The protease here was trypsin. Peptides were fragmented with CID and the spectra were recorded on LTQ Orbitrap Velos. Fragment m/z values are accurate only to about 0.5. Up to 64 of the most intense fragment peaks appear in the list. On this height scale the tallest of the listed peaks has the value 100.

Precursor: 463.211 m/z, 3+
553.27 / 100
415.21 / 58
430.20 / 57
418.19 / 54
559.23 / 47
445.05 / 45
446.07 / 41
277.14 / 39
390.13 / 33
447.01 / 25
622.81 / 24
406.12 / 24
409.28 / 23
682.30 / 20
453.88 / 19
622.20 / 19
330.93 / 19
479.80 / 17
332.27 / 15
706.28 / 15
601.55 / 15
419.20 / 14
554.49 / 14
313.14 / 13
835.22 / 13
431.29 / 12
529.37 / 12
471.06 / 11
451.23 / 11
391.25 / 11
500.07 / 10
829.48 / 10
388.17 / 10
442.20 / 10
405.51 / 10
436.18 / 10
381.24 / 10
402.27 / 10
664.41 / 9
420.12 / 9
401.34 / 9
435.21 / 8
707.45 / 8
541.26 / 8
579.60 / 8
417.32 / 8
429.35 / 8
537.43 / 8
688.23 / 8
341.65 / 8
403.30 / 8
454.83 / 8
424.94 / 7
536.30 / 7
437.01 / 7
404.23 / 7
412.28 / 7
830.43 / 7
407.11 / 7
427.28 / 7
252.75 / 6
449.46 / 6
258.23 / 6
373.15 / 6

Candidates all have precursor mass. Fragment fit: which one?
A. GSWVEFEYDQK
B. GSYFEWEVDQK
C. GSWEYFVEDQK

Which one? A, GSWVEFEYDQK.

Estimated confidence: 0.99
Annotation: y4++ = 277.14 | b3-H2O+ = 313.14 | y5++ = 341.65 | y3-NH3+ = 373.15 | y3+ = 390.13 | y3+ iso1 = 391.25 | b7-H2O++ = 409.28 | y6++ = 415.21 | b7++ = 418.19 | b4+ = 430.20 | b4+ iso1 = 431.29 | y7++ = 479.80 | y8++ = 529.37 | y4-NH3+ = 536.30 | b5-H2O+ = 541.26 | y4+ = 553.27 | b5+ = 559.23 | y9++ = 622.20 | y5+ = 682.30 | b6-H2O+ = 688.23 | b6+ = 706.28 | b6+ iso1 = 707.45 | y6+ = 829.48 | y6+ iso1 = 830.43